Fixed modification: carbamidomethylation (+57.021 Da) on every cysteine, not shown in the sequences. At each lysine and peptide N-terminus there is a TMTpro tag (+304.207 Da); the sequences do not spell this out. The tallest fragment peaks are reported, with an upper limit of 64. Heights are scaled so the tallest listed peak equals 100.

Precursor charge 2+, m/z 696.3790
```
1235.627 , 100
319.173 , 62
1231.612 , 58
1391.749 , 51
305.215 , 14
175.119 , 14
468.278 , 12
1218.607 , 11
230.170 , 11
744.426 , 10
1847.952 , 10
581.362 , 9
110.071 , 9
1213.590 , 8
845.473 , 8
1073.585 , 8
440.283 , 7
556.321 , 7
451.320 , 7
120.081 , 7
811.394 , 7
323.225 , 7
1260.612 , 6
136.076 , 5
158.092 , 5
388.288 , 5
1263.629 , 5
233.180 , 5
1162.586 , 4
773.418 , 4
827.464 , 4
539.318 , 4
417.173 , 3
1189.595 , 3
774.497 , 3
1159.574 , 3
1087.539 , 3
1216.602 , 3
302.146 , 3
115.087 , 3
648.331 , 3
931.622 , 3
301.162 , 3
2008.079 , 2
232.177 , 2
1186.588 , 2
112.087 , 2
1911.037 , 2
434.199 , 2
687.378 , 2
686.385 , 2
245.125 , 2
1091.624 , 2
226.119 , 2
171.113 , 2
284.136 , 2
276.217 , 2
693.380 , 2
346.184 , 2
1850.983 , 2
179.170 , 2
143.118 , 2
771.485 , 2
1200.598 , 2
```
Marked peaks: 112.087 is R-NH3 immonium, 136.076 is Y immonium, 158.092 is y1-NH3, 175.119 is y1, 245.125 is y2-NH3, 301.162 is y3-H2O, 302.146 is y3-NH3, 305.215 is tag ion, 319.173 is y3, 417.173 is y4-NH3, 434.199 is y4, 440.283 is a1, 468.278 is b1, 581.362 is b2, 648.331 is y6, 687.378 is precursor-H2O 2+, 744.426 is b3, 811.394 is y7, 827.464 is b4-H2O, 845.473 is b4, 1073.585 is b6, 1391.749 is precursor
Possible peptides:
1. YIYTIDGSR (99%)
Formula: C57[13C]7H99N13[15N]2O19
Precursor mass error: +1.2 ppm
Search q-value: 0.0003
Source protein: Neuronal migration protein doublecortin (Dcx, Q9ESI7)
Protein's organism: Rattus norvegicus
Stretches of unproven order: G7-S8

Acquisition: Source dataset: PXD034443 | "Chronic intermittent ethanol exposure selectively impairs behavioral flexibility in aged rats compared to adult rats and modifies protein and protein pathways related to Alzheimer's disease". The sample was prepared from Rattus norvegicus. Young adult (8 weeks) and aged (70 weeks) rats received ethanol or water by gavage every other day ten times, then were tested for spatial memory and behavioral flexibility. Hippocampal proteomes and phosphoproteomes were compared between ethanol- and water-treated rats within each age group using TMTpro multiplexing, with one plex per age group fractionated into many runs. The sample: material: hippocampus; time: young adult (8 weeks old at start); tmt mix: ethanol gavage and water gavage rats; fraction: 5. The enzyme used for digestion was trypsin. Which instrument? Q Exactive HF.